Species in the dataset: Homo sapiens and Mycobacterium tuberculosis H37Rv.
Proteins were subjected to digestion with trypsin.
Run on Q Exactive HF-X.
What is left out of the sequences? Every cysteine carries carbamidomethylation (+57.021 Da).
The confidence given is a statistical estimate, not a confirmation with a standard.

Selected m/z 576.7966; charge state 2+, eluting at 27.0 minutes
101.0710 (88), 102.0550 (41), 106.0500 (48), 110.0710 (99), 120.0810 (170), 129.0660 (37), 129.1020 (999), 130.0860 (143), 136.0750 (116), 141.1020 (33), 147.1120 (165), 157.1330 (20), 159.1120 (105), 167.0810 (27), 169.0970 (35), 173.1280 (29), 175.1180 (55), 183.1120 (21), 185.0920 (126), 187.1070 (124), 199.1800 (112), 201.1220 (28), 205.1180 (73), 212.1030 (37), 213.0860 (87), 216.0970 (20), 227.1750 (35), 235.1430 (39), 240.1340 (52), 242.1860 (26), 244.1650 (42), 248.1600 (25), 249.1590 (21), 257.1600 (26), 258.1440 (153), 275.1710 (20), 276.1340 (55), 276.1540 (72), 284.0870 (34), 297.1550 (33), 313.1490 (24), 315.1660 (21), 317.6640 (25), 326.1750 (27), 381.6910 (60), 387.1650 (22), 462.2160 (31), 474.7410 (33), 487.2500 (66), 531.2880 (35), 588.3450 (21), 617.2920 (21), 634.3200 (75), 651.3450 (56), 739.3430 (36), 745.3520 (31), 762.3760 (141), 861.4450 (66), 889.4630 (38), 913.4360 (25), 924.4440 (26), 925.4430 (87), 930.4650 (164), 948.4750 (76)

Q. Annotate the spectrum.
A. imm. Q 101.0710, imm. E 102.0550, y1 106.0500, imm. F 120.0810, y2-18 187.1070, y2 205.1180, internal-QVS-18 297.1550, internal-QVS 315.1660, b5^2+ 317.6640, b6^2+ 381.6910, b8^2+ 474.7410, b4 487.2500, b5-17 617.2920, b5 634.3200, b6-17 745.3520, b6 762.3760, b7 861.4450, b8-18 930.4650, b8 948.4750

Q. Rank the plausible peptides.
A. KTEQFQVSVS (near certain, 98%)

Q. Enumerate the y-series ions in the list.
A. y1 and y2.